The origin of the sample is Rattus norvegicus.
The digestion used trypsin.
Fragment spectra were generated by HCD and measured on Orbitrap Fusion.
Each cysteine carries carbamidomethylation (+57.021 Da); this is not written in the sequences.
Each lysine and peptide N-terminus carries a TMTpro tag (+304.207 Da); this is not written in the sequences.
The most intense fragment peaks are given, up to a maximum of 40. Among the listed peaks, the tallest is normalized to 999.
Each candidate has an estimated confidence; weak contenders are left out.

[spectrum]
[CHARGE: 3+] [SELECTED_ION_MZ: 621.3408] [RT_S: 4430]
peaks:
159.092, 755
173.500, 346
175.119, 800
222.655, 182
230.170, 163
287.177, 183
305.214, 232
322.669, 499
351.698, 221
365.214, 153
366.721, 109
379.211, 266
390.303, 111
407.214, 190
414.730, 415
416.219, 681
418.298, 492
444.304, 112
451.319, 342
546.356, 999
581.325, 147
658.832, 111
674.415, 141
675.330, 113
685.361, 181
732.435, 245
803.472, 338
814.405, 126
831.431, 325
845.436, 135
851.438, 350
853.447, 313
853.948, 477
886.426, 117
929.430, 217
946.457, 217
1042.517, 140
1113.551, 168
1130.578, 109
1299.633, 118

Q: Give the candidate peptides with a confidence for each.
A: LQWAIDEEELRR
Match confidence: almost certain, 99%
Also possible: nothing close

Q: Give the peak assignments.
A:
| m/z | ion |
|---|---|
| 159.092 | imm(W) |
| 175.119 | y1 |
| 222.655 | y3^2+ |
| 287.177 | y4^2+ |
| 305.214 | cleaved tag |
| 351.698 | y5^2+ |
| 390.303 | a1 |
| 407.214 | y6-18^2+ |
| 416.219 | y6^2+ |
| 418.298 | b1 |
| 444.304 | y3 |
| 546.356 | b2 |
| 658.832 | y10^2+ |
| 685.361 | y5-17 |
| 732.435 | b3 |
| 803.472 | b4 |
| 814.405 | y6-17 |
| 831.431 | y6 |
| 929.430 | y7-17 |
| 946.457 | y7 |
| 1042.517 | y8-17 |
| 1113.551 | y9-17 |
| 1130.578 | y9 |
| 1299.633 | y10-17 |

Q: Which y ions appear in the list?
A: y1, y3, y4, y5, y6, y7, y9 and y10.

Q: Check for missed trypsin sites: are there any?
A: After R11; 1 in total.

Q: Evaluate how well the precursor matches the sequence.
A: Referenced to the computed m/z of 621.3412, the error is -0.7 ppm.